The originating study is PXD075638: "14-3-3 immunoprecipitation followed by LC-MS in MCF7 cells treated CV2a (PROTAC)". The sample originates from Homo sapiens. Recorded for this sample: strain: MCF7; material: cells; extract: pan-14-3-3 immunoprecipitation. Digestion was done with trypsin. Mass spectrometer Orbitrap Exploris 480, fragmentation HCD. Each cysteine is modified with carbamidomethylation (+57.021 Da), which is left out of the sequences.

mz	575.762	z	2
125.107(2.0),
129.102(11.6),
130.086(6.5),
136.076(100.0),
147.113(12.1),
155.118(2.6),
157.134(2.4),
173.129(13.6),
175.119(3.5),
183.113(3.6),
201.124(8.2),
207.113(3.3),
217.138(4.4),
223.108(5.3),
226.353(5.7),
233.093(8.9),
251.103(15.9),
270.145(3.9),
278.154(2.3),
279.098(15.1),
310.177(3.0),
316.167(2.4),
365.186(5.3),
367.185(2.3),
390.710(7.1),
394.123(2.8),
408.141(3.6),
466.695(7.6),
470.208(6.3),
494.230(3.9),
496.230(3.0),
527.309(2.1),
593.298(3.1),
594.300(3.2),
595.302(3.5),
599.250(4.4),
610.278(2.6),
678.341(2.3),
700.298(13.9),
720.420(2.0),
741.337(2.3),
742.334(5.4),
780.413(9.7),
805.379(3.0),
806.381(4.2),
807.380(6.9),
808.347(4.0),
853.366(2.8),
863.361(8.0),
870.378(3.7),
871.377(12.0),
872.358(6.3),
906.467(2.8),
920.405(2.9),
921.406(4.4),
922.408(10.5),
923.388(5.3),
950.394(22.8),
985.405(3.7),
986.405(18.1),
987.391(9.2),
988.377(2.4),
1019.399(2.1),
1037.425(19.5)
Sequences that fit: {"LSSYTECYK": 0.90}
Modifications: only the fixed ones | Chemical formula: C50H75N11O18S | Theoretical neutral mass: 1149.5012 Da | Explained intensity: 56% | Source protein: MAP7 domain-containing protein 3 (MAP7D3, Q8IWC1) | Protein positions: 488-496 | Species: Homo sapiens | Residues the ladder does not order: none
Identified fragments: 147.113 = y1, 310.177 = y2, 470.208 = y3, 599.250 = y4, 700.298 = y5, 863.361 = y6, 950.394 = y7, 1037.425 = y8, 201.124 = b2, 129.102 = y1-H2O, 130.086 = y1-NH3, 466.695 = y7-H2O++, 183.113 = b2-H2O, 270.145 = b3-H2O, 173.129 = a2, 223.108 = internal-SY-CO, 233.093 = internal-SY-H2O, 251.103 = internal-SY, 136.076 = Y immonium
Probable second peptide in the scan: YDEM[Oxidation]VESMK/2 at m/z 574.24, with 278.154 = y2, 279.098 = b2, 365.186 = y3, 408.141 = b3, 494.230 = y4, 593.298 = y5